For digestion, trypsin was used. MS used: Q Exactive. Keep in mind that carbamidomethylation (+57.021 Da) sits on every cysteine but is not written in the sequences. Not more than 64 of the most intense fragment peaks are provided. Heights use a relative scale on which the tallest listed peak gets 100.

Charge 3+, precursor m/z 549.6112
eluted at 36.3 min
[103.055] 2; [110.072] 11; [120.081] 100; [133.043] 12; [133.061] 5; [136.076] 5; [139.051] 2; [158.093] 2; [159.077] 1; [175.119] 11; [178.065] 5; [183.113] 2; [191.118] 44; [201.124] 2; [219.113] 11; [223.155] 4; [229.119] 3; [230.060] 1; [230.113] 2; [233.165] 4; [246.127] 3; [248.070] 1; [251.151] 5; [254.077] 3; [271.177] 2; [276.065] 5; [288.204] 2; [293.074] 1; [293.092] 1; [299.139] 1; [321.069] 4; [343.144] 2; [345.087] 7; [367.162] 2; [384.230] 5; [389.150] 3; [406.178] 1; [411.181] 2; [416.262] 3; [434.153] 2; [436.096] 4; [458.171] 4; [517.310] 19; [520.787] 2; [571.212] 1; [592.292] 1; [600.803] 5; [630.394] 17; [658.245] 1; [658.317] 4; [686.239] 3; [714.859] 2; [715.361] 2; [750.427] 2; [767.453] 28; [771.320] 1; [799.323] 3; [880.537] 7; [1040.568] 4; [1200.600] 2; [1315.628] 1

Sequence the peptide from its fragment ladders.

Precursor at m/z 549.6112 and 3+, hence neutral mass 1645.812 Da.

y ions read from the C-terminal end; the starting point is water plus a proton (19.018):
y1 175.119: +156.101 = R
y2 288.204: +113.085 = L/I
y3 416.262: +128.058 = Q
y4 517.310: +101.048 = T
y5 630.394: +113.084 = L/I
y6 767.453: +137.059 = H
y7 880.537: +113.084 = L/I
y8 1040.568: +160.031 = C(+57.02)
y9 1200.600: +160.032 = C(+57.02)
y10 1315.628: +115.028 = D
Difference between MH+ and the last y ion: 331.19 = residues not identified by this step

Putting the steps together: <gap 331.19>DCCLHLTQLR. This is not a full sequence. Read L as L or I.

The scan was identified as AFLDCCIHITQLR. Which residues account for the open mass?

- AFL: calculated 331.190, observed 331.19
The peptide's calculated mass is 1645.807 Da.

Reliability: 0.99
Fragment assignments: imm(H) 110.07, imm(F) 120.08, imm(C(cam)) 133.04, y1-NH3 158.09, y1 175.12, a2 191.12, internal LD-CO 201.12, b2 219.11, internal IH-CO 223.16, internal LD 229.12, internal TQ 230.11, internal DC-CO 248.07, internal IH 251.15, y2-NH3 271.18, internal DC 276.07, y2 288.20, internal CC-CO 293.07, internal CC 321.07, y6 2+ 384.23, internal LDC 389.15, internal CIH 411.18, y3 416.26, internal CCI 434.15, internal DCC 436.10, y4 517.31, y8 2+ 520.79, internal CCIH 571.21, y9-NH3 2+ 592.29, y9 2+ 600.80, y5 630.39, y10 2+ 658.32, y11 2+ 714.86, y11 2+ M+1 715.36, y6-NH3 750.43, y6 767.45, y7 880.54, y8 1040.57, y9 1200.60, y10 1315.63